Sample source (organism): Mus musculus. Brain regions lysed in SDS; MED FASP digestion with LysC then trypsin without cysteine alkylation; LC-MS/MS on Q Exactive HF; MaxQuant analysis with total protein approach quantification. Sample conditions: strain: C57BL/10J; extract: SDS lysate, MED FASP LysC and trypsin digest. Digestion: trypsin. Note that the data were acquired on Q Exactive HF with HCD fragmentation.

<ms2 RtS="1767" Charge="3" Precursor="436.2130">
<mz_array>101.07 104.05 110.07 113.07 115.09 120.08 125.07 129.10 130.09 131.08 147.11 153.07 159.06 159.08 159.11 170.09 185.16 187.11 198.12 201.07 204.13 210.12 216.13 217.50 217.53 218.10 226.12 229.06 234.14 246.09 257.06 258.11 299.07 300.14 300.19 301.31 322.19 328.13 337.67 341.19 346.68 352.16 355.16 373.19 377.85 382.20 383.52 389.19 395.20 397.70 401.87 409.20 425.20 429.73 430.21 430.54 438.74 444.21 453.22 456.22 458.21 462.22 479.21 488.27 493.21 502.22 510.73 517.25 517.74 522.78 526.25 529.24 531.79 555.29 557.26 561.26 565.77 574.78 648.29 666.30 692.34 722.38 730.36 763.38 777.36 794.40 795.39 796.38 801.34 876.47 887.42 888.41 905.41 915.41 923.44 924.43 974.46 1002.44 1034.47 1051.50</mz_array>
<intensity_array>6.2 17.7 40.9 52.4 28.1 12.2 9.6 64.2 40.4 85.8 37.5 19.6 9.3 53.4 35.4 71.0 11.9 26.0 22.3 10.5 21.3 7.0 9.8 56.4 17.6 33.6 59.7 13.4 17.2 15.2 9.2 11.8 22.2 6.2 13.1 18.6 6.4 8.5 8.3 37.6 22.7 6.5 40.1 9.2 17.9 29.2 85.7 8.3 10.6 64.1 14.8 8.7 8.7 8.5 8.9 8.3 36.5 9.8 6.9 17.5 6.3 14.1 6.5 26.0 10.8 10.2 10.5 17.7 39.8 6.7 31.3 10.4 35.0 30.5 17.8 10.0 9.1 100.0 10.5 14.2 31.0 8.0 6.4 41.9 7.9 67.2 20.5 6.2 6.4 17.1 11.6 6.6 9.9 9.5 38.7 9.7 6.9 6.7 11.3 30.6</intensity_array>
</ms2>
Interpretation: GTPQEPRCGFSK, high
Mods: none
Formula: C55H87N17O18S
Calculated monoisotopic mass: 1305.6136 Da
Error: +2.8 ppm
Share of listed intensity explained: 41%
Bond coverage: 6 of 11
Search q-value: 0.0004
Order taken from the database: G1-T2, P6-F10
Peaks accounted for:
Q immonium	101.07
F immonium	120.08
y1-H2O	129.10
y1-NH3	130.09
a2	131.08
y1	147.11
b2	159.08
y2-H2O	216.13
y2	234.14
int PQE	355.16
y10+++	383.52
y7++	397.70
precursor-H2O+++	430.21
precursor-NH3+++	430.54
y8-H2O++	453.22
y8++	462.22
y9-H2O++	517.25
y9-NH3++	517.74
y9++	526.25
int PRCGF	561.26
y10-H2O++	565.77
y10++	574.78
int PRCGFS	648.29
y7	794.40
y8	923.44
y9-NH3	1034.47
y9	1051.50